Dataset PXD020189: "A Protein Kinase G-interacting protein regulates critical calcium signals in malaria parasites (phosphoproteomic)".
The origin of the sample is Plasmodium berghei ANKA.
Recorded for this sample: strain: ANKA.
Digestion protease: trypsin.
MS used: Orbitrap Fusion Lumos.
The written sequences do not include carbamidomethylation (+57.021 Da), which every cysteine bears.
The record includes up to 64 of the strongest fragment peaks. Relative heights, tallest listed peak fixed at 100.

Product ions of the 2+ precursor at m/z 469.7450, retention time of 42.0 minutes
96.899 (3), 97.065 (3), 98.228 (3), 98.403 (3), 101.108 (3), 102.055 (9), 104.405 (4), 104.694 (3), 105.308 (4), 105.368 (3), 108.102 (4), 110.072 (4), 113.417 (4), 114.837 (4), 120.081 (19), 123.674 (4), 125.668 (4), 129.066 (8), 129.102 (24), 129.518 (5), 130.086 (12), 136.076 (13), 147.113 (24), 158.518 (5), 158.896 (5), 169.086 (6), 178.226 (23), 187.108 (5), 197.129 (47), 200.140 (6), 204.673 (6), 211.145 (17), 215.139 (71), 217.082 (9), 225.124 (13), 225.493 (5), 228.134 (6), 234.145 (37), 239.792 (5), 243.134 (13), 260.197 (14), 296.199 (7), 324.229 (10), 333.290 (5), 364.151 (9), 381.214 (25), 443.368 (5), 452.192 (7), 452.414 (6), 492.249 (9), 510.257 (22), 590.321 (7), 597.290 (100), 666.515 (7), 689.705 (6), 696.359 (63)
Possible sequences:
1. EIVSEFSK | 99%
Elemental formula: C42H67N9O15
Explained intensity: 62%
Ion assignments: 597.29 [y5] | 215.14 [a2] | 696.36 [y6] | 234.15 [y2] | 381.21 [y3] | 147.11 [y1] | 129.10 [y1-H2O] | 510.26 [y4] | 120.08 [F immonium] | 225.12 [b2-H2O] | 243.13 [b2] | 130.09 [y1-NH3] | 217.08 [internal SE] | 492.25 [y4-H2O] | 364.15 [internal SEF] | 102.06 [a1] | 187.11 [internal VS] | 101.11 [K immonium]